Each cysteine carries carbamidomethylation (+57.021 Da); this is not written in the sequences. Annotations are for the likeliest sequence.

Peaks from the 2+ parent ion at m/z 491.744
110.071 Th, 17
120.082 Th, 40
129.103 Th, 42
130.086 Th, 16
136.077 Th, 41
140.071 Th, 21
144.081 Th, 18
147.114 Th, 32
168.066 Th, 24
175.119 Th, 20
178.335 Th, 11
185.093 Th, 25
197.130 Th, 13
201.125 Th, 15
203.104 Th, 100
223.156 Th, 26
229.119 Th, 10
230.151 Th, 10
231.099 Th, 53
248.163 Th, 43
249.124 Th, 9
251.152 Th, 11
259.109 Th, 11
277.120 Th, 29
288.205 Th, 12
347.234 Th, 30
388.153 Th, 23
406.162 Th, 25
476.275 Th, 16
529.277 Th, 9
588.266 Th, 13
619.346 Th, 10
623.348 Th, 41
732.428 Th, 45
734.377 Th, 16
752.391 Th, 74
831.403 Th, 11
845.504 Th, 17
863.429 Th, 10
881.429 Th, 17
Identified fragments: {"203.104": "a2", "752.391": "y6", "231.099": "b2", "248.163": "y2", "129.103": "y1-H2O", "623.348": "y5", "120.082": "immonium F", "147.114": "y1", "347.234": "y3", "277.120": "EF internal", "406.162": "EEF internal", "388.153": "EEF-H2O internal", "881.429": "y7", "476.275": "y4", "130.086": "y1-NH3", "734.377": "y6-H2O", "201.125": "VT internal", "259.109": "EF-H2O internal", "230.151": "y2-H2O", "863.429": "y7-H2O", "229.119": "EV internal", "249.124": "EF-CO internal"}
Peptide candidates:
* TEEFEVTK | 99%
Modified residues: none
Matched intensity: 66%
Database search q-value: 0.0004
Precursor neutral mass: 981.473 Da

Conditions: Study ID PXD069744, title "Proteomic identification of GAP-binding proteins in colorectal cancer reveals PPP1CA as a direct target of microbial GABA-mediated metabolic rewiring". The sample was taken from Homo sapiens. Experimental condition: strain: RKO; material: cell lysate; health: colorectal cancer; treatment: glyceraldehyde 3-phosphate. The peptides come from proteins digested with trypsin. Which instrument and fragmentation? Orbitrap Fusion Lumos and HCD.